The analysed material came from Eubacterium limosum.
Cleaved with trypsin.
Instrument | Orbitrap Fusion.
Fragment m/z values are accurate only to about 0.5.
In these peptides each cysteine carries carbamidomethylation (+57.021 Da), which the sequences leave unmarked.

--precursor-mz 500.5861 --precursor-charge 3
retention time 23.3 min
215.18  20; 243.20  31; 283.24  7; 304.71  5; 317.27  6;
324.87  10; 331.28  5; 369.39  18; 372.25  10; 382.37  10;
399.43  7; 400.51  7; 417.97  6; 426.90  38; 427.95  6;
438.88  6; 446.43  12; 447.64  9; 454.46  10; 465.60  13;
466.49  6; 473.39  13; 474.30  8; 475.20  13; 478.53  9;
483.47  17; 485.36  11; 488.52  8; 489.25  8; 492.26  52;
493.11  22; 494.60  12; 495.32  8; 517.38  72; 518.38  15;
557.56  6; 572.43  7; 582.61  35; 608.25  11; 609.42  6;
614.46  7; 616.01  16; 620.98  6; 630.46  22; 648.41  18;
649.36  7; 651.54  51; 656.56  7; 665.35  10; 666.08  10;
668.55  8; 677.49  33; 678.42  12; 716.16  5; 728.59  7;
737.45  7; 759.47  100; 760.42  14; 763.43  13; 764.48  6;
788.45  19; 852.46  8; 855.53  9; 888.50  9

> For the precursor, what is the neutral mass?
It is 1498.736 Da, since (m/z − 1.00728) × 3 gives that value.

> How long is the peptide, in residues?
It has 14 residues.

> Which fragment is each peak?
y3 +AIK (331.28); y5 +GE (517.38); y6 +M (648.41); y6²⁺ (324.87); y7 +D (763.43); y7²⁺ (382.37); b3 +GPK (283.24); b6 +PLD (608.25); b6²⁺ (304.71); b7 +E (737.45); b7²⁺ (369.39); b8 +D (852.46); b8²⁺ (426.90); b9²⁺ +M (492.26); b12²⁺ +GEA (620.98); b13²⁺ +I (677.49); y2-NH3 (243.20); y6-H2O (630.46); b9-H2O²⁺ (483.47); y5 isotope (518.38); y6 isotope (649.36); y7 isotope (764.48)

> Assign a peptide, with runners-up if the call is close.
GPKPLDEDMGEAIK (0.99)

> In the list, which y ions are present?
y3, y5, y6 and y7.